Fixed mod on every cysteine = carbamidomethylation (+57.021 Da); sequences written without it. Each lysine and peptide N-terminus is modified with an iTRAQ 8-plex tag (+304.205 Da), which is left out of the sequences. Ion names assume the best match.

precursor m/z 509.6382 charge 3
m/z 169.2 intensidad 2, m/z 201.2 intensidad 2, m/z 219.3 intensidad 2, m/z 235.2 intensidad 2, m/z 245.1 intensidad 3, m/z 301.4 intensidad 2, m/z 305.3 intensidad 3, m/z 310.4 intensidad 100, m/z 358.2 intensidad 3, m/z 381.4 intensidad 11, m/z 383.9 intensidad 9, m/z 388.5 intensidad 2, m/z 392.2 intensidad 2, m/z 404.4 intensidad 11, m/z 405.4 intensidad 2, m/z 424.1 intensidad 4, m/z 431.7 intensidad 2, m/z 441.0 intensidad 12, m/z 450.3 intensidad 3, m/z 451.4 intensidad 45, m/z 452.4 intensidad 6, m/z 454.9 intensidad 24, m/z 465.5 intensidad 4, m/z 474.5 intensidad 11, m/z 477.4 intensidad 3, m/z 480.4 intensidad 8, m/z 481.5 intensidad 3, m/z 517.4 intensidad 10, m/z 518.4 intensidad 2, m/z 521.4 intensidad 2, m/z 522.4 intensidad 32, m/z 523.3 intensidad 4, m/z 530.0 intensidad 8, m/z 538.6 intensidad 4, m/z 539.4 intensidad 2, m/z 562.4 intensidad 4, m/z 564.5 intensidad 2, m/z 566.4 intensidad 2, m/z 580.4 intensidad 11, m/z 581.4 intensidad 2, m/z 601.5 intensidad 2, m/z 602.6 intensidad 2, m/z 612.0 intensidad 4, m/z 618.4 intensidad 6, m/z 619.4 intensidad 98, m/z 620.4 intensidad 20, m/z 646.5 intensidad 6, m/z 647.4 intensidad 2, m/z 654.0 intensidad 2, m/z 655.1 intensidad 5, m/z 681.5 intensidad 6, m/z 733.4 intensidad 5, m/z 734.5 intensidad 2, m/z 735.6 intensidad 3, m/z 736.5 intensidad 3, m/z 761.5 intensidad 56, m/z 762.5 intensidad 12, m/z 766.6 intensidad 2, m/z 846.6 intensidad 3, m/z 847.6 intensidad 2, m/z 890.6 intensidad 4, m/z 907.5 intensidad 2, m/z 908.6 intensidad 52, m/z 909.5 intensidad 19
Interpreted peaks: 451.4 (y1 +K); 522.4 (y2 +A); 619.4 (y3 +P); 310.4 (y3^2); 383.9 (y4^2 +F); 562.4 (y7^2 +IED); 404.4 (b1 +V); 517.4 (b2 +I); 646.5 (b3 +E); 761.5 (b4 +D); 381.4 (b4^2); 908.6 (b5 +F); 454.9 (b5^2); 890.6 (b5-H2O); 530.0 (b7-H2O^2); 618.4 (a3); 405.4 (b1 M+1); 452.4 (y1 M+1); 518.4 (b2 M+1); 523.3 (y2 M+1); 620.4 (y3 M+1); 647.4 (b3 M+1); 762.5 (b4 M+1); 909.5 (b5 M+1)
What it could be:
1. VIEDFPAK (99%)
Mods: only the fixed ones; Chemical formula: C57[13C]14H115N15[15N]2O19; Cleavages seen: 7 of 7; Observed mass: 1525.893 Da; Residues the ladder does not order: none

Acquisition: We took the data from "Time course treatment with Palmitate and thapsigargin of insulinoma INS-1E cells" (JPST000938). Sample origin: Rattus rattus. Proteins were digested with trypsin. Which instrument and fragmentation? LTQ Orbitrap Velos and CID. The fragment scans are low resolution (about ±0.5 m/z).